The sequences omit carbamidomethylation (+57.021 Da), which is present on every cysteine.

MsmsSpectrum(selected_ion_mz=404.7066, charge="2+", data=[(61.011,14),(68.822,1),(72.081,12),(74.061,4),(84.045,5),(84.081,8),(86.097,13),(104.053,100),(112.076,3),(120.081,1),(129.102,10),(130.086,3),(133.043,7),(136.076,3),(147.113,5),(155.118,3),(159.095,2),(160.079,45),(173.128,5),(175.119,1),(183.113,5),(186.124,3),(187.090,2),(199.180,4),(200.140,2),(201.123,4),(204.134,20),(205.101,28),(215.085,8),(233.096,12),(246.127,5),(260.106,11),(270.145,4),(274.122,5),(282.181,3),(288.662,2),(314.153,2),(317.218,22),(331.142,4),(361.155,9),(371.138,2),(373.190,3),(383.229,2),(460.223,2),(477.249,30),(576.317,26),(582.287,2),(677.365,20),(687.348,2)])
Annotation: 72.081 (imm(V)); 74.061 (imm(T)); 84.081 (imm(K-NH3)); 86.097 (imm(L/I)); 104.053 (imm(M)); 129.102 (y1-H2O); 130.086 (y1-NH3); 133.043 (imm(C(cam))); 147.113 (y1); 173.128 (int TV-CO); 183.113 (int TV-H2O); 186.124 (y2-H2O); 201.123 (int TV); 204.134 (y2); 205.101 (a2); 215.085 (b2-H2O); 233.096 (b2); 246.127 (int CL-CO); 260.106 (int VC); 274.122 (int CL); 288.662 (y5 2+); 314.153 (b3-H2O); 317.218 (y3); 331.142 (int CLG); 361.155 (int TVC); 373.190 (int VCL); 460.223 (y4-NH3); 477.249 (y4); 576.317 (y5); 677.365 (y6)
Hits:
1. MTVCLGK, probability 0.99
Calculated mass: 807.3983 Da
Precursor error: +0.5 ppm
Intensity explained: 79%
Neutral mass: 807.399 Da
Residues whose order the peaks leave open: none

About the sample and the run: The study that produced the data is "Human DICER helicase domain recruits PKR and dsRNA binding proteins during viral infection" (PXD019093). Sample origin: Homo sapiens. Conditions of this sample: material: cell lysate; treatment: Sindbis virus (SINV-GFP) infection; extract: anti-HA immunoprecipitation. Instrument | Q Exactive.